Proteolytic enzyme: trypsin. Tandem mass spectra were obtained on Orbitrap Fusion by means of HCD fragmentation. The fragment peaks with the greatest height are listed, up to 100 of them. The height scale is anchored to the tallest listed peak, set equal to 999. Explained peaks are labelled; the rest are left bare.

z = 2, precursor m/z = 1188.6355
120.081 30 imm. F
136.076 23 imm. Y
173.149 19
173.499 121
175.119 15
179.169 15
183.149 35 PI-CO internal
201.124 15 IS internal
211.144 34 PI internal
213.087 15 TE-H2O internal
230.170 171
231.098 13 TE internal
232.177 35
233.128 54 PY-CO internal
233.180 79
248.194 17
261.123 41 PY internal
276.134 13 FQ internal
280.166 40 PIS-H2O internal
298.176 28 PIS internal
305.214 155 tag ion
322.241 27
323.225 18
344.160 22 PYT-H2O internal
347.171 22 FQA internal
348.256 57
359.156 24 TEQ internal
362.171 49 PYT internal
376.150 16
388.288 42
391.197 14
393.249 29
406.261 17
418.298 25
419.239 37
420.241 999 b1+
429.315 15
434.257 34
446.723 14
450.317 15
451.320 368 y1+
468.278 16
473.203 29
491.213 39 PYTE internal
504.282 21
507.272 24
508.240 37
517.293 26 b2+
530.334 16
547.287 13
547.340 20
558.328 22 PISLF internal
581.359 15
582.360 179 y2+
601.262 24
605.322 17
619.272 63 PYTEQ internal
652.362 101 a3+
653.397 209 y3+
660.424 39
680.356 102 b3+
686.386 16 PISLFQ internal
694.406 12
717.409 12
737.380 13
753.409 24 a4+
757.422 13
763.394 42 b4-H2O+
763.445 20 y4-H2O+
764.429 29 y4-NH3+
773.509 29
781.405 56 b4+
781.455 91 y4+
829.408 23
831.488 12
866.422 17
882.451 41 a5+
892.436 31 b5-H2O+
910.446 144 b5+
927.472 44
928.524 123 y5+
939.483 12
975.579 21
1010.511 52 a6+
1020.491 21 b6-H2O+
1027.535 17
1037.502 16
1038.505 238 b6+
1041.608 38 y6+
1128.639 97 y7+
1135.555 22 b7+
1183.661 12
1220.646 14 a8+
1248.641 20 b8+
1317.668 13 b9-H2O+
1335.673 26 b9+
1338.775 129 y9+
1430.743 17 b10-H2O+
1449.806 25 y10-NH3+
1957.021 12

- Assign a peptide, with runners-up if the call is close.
  (tmtpro)-DPYTEQPISLFQAMK(tmtpro)
Match confidence: firm, 99%

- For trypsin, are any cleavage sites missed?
  There are none.

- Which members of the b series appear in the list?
  b1, b2, b3, b4, b5, b6, b7, b8 and b9.

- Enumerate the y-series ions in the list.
  y1, y2, y3, y4, y5, y6, y7 and y9.